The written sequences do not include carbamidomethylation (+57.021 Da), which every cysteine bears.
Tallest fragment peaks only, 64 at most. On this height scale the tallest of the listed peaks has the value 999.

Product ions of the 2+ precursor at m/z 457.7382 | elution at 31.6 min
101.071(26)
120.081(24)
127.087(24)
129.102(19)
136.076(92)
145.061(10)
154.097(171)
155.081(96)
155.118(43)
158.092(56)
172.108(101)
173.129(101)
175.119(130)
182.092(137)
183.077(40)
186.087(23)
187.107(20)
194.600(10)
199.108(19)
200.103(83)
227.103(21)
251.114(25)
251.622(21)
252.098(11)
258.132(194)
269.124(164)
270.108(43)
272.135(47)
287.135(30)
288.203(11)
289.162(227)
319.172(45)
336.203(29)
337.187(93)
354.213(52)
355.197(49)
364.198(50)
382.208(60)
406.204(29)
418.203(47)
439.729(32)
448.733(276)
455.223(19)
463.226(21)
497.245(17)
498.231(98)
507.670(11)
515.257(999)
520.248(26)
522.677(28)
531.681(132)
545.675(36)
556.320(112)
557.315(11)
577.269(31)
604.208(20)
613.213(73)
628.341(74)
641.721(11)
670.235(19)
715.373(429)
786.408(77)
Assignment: QASIPENR
ID confidence: 0.99
Could also be: none
Modifications: none | Chemical formula: C37H63N13O14 | Bonds covered: 7 of 7 | Measured neutral mass: 913.462 Da | Order not fixed by the main ion series: none
Interpreted peaks: y1 (175.119); y2 (289.162); y3 (418.203); y4 (515.257); y4++ (258.132); y5 (628.341); y6 (715.373); y7 (786.408); b2 (200.103); b3 (287.135); y1-NH3 (158.092); y2-NH3 (272.135); y4-H2O (497.245); y4-NH3 (498.231); b2-H2O (182.092); b2-NH3 (183.077); b3-H2O (269.124); b3-NH3 (270.108); b4-H2O (382.208); a1 (101.071); a2 (172.108); precursor-H2O++ (448.733); int(PE-CO) (199.108); int(PE) (227.103)

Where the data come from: Sample from Stylophora pistillata. enzyme=trypsin. The instrument in this experiment was Q Exactive HF.